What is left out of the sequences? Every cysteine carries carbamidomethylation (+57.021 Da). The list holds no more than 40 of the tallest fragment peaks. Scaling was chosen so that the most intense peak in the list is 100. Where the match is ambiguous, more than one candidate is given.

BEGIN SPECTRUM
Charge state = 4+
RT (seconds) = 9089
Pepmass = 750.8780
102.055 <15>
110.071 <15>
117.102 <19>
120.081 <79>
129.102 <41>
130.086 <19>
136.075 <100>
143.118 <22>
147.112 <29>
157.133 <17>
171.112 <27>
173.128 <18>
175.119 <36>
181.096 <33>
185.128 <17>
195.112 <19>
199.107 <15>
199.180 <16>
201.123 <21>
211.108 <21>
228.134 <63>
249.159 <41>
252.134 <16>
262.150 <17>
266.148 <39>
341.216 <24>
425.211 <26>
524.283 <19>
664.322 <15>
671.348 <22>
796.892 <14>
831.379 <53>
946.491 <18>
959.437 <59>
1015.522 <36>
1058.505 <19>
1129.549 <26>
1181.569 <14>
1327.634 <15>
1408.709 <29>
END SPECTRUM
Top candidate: VQLLEDRAPGAEEPPAPTAVQCFVYSR [0.99]
Molecular formula: C132H206N36O42S
Precursor mass error: +0.6 ppm
Bond coverage: 13 of 26
Protein match: Gamma-glutamylaminecyclotransferase (GGACT, Q9BVM4)
Protein positions: 95-121
Fragment assignments: 175.119 -> y1+, 262.150 -> y2+, 425.211 -> y3+, 524.283 -> y4+, 671.348 -> y5+, 831.379 -> y6+, 959.437 -> y7+, 1058.505 -> y8+, 1129.549 -> y9+, 1327.634 -> y11+, 664.322 -> y11++, 796.892 -> y14++, 228.134 -> b2+, 341.216 -> b3+, 1408.709 -> b13+, 211.108 -> b2-NH3+, 143.118 -> int(AV-CO), 171.112 -> int(AV), 181.096 -> int(PT-H2O), 195.112 -> int(PP), 199.107 -> int(PT), 266.148 -> int(PPA), 102.055 -> imm. E, 120.081 -> imm. F, 136.075 -> imm. Y

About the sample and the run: Material from Homo sapiens was analysed. Recorded for this sample: material: peripheral blood mononuclear cells; treatment: inflammatory stimulation; extract: cytoplasmic protein fraction; method: Q Exactive, shotgun LC-MS/MS. The protease here was trypsin. The technique used to fragment the peptides was HCD.